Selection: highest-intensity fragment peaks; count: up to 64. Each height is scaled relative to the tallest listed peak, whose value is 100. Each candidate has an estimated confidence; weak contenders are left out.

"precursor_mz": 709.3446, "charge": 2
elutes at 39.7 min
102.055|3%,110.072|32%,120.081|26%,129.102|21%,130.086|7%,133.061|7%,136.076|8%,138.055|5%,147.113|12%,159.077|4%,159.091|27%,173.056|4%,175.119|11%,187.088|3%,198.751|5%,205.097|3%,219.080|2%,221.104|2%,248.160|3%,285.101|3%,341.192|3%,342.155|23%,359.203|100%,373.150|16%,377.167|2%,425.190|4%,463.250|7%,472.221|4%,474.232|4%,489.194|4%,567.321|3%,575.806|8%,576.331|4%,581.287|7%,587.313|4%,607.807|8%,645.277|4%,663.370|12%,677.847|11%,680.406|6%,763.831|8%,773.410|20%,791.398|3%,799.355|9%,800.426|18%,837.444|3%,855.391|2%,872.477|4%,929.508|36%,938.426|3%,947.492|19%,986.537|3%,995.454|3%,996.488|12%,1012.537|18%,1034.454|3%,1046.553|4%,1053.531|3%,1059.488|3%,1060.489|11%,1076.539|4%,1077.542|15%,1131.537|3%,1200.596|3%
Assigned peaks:
ion	m/z
y1+ +R	175.12
y3+ +PS	359.20
y4+ +D	474.23
y5+ +L	587.31
y7+ +SV	773.41
y8+ +V	872.48
y9+ +G	929.51
y10+ +M[+15.9949]	1076.54
b2+ +FG	205.10
b3+ +H	342.16
b4+ +M[+15.9949]	489.19
b6+ +GV	645.28
b10+	1059.49
y3-H2O+	341.19
y10-CH4SO+	1012.54
b2-H2O+	187.09
b4-CH4SO+	425.19
int. HM[+15.9949]	285.10
immonium H	110.07
immonium F	120.08
Sequence: FGHM[+15.9949]GVSVLDPSR
Posterior probability: 90%
Calculated mass: 1416.6820 Da
Share of listed intensity explained: 49%
Protein: alanine--glyoxylate transaminase (SMACR_02504, A0A8S8ZFM6)
Protein positions: 413-425
Precursor neutral mass: 1416.675 Da
Stretches of unproven order: F1-G2, S7-V8, P11-S12

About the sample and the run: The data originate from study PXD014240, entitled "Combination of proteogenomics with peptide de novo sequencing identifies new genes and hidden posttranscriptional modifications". This sample is of Sordaria macrospora origin. Conditions of this sample: strain: R19027 (wild type); genotype: wild type; genome: PRJNA391581; material: mycelium; time: 7 days; medium: BMM liquid medium; method: trypsin digestion, pH 8. Digestion protease: trypsin.